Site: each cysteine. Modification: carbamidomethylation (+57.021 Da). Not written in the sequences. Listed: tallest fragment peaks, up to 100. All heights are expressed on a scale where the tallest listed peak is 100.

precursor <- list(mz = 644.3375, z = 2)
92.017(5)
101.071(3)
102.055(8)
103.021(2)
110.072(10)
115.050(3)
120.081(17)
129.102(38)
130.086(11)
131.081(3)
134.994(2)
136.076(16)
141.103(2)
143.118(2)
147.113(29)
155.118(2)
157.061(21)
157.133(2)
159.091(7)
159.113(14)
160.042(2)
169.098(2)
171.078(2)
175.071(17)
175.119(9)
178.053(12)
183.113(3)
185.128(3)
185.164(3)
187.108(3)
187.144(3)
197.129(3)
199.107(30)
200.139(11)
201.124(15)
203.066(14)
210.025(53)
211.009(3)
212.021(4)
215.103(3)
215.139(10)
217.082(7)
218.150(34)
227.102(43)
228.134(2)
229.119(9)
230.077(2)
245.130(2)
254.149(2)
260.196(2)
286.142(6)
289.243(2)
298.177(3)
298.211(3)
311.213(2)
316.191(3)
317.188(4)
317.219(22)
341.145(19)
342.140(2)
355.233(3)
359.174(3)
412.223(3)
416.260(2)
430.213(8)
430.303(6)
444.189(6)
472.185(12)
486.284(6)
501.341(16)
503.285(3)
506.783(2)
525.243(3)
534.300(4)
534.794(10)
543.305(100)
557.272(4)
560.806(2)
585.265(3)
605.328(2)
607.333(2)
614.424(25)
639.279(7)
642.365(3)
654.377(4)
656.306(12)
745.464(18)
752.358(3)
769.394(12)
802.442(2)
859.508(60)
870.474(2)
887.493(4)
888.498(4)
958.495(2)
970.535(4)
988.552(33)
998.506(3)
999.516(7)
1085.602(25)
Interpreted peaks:
y10++ 543.305
y8 859.508
int PE 227.102
y1-H2O 129.102
y2 218.150
y9 988.552
int PE-CO 199.107
y1 147.113
y6 614.424
y10 1085.602
y3 317.219
int PEN 341.145
y7 745.464
a2 175.071
y5 501.341
y2-NH3 201.124
b2 203.066
int PENM 472.185
int PENMLA 656.306
y2-H2O 200.139
y1-NH3 130.086
y10-NH3++ 534.794
int NMLA 430.213
Imm-E 102.055
y4 430.303
y10-H2O++ 534.300
y9-H2O 970.535
int NML 359.174
int LAI 298.211
int LA 185.128
int AIVA 355.233
int ML 245.130
int LA-CO 157.133
Proposed peptide: SDPENMLAIVAK (confident)
PTMs: none; Chemical formula: C55H94N14O19S; Precursor mass error: +5.0 ppm; Explained intensity: 64%; Backbone bonds with an ion: 10 of 11; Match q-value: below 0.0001; Protein: Myosin heavy chain 95F (jar, Q01989); Taxon: Drosophila melanogaster

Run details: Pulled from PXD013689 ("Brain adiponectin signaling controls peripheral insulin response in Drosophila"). The sample under study is from Drosophila melanogaster. Conditions of this sample: material: whole larvae lysate; extract: anti-Myc immunoprecipitation. The digest was prepared with trypsin. The measurements were made on Q Exactive.